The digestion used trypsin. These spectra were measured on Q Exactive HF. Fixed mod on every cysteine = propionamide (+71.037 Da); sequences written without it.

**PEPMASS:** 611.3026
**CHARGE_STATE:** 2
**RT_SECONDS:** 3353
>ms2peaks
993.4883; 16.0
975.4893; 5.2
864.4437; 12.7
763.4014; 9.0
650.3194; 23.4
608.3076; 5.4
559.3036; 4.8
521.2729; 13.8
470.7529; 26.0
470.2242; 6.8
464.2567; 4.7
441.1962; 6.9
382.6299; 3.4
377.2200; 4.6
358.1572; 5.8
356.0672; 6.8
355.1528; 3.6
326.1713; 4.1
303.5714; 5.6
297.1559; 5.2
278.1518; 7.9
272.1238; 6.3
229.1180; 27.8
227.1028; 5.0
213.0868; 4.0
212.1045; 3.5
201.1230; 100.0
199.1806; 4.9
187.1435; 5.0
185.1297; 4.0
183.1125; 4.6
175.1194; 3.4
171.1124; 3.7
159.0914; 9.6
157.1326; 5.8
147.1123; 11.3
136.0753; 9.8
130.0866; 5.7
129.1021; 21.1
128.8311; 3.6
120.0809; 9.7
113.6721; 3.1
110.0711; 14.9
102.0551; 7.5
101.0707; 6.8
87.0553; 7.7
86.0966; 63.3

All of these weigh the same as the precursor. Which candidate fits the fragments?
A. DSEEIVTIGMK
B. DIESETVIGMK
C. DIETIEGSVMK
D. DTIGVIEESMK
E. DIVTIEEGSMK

C. b and y ions that find a matching peak: 2 for A, 6 for B, 11 for C, 2 for D and 4 for E.

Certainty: very strong
Fragment ions:
201.1230 a2
86.0966 imm(L/I)
229.1180 b2
650.3194 y6
129.1021 y1-18
993.4883 y9
521.2729 y5
864.4437 y8
147.1123 y1
763.4014 y7
278.1518 y2
102.0551 imm(E)
441.1962 b4-18
358.1572 b3
130.0866 y1-17
975.4893 y9-18
464.2567 y4
377.2200 y3